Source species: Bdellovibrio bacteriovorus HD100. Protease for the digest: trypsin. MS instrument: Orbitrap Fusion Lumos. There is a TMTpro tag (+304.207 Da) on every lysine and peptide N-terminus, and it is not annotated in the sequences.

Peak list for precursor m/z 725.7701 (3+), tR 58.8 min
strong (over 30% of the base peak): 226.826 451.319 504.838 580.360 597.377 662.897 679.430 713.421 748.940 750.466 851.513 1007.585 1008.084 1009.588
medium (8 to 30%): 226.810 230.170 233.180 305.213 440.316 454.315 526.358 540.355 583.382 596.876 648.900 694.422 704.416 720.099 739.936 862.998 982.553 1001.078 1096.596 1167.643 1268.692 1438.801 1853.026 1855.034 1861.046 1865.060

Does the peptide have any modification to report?
No reportable modification.

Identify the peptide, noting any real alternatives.
KGLTANMTAVEK, 99%

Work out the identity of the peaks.
305.213 whole tag, 451.319 y1, 454.315 b3^2, 504.838 b4^2, 540.355 b5^2, 580.360 y2, 597.377 b6^2, 662.897 b7^2, 679.430 y3, 704.416 b8-18^2, 713.421 b8^2, 720.099 parent-17^3, 739.936 b9-18^2, 748.940 b9^2, 750.466 y4, 851.513 y5, 862.998 b11^2, 982.553 y6, 1096.596 y7, 1167.643 y8, 1268.692 y9

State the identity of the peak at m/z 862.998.
m/z 862.998 is b11^2: the first 11 residues (KGLTANMTAVE), charge 2+.

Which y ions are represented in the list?
y1, y2, y3, y4, y5, y6, y7, y8 and y9.

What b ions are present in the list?
b3, b4, b5, b6, b7, b8, b9 and b11.